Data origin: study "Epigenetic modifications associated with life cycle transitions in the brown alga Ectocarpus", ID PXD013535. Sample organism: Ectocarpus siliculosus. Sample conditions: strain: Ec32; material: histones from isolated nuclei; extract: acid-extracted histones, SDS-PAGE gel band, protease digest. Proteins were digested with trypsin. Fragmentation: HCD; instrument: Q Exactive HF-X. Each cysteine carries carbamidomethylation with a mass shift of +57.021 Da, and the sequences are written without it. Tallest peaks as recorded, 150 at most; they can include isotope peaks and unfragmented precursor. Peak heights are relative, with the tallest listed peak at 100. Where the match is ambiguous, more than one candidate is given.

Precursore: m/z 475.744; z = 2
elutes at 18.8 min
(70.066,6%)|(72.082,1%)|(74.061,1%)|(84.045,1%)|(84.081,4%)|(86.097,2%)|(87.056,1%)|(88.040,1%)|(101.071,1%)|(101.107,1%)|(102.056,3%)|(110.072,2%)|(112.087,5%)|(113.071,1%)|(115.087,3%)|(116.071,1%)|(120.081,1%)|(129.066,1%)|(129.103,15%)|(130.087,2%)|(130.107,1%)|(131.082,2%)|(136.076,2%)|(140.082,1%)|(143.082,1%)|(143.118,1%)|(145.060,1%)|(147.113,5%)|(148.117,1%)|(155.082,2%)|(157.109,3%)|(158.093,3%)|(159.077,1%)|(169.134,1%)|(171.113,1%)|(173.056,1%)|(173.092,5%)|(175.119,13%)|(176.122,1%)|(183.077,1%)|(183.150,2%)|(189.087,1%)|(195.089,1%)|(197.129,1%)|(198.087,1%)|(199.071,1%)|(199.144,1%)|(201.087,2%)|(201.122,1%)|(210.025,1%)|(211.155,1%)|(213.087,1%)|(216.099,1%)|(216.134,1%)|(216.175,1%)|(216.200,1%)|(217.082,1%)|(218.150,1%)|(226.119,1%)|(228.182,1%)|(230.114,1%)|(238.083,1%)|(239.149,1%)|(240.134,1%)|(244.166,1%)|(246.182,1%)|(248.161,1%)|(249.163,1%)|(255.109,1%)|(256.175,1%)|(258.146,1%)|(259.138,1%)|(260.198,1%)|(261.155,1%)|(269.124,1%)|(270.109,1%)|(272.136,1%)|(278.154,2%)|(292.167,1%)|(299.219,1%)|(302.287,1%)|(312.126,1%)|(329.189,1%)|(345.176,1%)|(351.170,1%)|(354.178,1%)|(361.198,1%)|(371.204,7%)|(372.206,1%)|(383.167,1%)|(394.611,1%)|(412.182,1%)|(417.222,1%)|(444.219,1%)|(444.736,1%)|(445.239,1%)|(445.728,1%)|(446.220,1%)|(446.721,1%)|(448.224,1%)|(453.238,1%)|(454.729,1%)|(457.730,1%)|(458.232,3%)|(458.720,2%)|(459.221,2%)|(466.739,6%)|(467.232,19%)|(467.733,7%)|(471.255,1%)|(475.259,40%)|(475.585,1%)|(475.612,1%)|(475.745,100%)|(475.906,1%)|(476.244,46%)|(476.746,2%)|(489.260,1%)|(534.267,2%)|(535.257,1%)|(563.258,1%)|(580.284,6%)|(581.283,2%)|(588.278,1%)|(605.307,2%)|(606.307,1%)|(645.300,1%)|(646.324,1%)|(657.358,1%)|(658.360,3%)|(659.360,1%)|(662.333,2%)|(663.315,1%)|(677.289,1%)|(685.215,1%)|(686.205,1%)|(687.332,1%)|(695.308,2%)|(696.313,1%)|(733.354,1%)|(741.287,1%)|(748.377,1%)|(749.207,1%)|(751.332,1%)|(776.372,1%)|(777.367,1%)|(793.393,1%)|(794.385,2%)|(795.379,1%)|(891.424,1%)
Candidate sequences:
1) RVDYAGNR [near certain]
Calculated mass: 949.4730 Da
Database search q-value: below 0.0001
Source protein: Epimerase/dehydrogenase (Esi_0125_0030, D7FJ06)
Position in protein: 132-139
Species: Ectocarpus siliculosus
Order not fixed by the main ion series: none
Explained peaks: y1 +R (175.119), y4 +AGN (417.222), y5 +Y (580.284), y6 +D (695.308), y7 +V (794.385), b2 +RV (256.175), b3 +D (371.204), b4 +Y (534.267), b5 +A (605.307), b6 +G (662.333), b7 +N (776.372), y1-H2O (157.109), y1-NH3 (158.093), y2-NH3 (272.136), y5-NH3 (563.258), y6-H2O (677.289), y7-NH3 (777.367), b2-NH3 (239.149), b3-NH3 (354.178), b5-NH3 (588.278), b6-NH3 (645.300), a2 (228.182), a7 (748.377), p-H2O++ (466.739), p-NH3++ (467.232), p++ (475.745), immonium V (72.082), immonium N (87.056), immonium D (88.040), immonium R-NH3 (112.087), immonium Y (136.076), y1 isotope (176.122), b3 isotope (372.206), p-NH3++ isotope (467.733), p++ isotope (476.244), p++ 2nd isotope (476.746), y5 isotope (581.283), b5 isotope (606.307), y6 isotope (696.313)